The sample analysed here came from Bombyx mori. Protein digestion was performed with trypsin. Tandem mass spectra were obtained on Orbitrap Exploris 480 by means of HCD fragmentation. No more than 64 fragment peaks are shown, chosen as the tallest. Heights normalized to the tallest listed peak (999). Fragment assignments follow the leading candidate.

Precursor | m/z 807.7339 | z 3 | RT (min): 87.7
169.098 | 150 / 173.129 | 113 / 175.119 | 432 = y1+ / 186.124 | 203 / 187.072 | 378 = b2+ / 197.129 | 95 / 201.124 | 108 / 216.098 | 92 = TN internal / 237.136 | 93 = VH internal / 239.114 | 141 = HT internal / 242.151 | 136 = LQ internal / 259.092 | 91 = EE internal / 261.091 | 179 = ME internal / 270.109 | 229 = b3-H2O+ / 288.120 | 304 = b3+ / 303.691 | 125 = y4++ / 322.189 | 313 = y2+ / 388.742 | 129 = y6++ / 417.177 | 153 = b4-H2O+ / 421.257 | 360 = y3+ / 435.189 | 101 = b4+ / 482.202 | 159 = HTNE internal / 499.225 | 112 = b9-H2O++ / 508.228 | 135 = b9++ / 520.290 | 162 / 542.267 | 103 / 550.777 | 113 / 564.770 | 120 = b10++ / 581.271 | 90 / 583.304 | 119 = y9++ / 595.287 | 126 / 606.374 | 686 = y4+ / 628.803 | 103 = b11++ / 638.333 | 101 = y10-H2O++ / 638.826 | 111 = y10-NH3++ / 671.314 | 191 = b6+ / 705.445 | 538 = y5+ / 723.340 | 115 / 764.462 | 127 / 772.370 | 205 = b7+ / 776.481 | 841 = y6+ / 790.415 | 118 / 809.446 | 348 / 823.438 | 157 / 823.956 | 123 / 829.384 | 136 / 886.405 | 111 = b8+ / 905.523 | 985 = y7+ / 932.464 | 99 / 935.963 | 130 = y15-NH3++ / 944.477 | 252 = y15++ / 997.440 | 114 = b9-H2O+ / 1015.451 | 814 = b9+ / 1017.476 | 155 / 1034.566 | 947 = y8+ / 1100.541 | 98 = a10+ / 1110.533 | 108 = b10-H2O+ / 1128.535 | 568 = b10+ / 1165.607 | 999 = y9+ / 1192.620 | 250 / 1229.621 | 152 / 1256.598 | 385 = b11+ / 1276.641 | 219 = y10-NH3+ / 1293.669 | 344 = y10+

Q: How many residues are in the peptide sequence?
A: Number of residues: 20.

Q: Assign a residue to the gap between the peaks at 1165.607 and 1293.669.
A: The match is glutamine (Q): gap 128.062, residue mass 128.059.

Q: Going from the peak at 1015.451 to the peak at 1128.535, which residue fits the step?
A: Spacing 113.084 -> leucine or isoleucine (L/I), residue mass 113.084.

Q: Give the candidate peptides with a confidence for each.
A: GETFVHTNELQMEEAVK(cam)VFR - strong, 90%

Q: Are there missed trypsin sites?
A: No site was missed.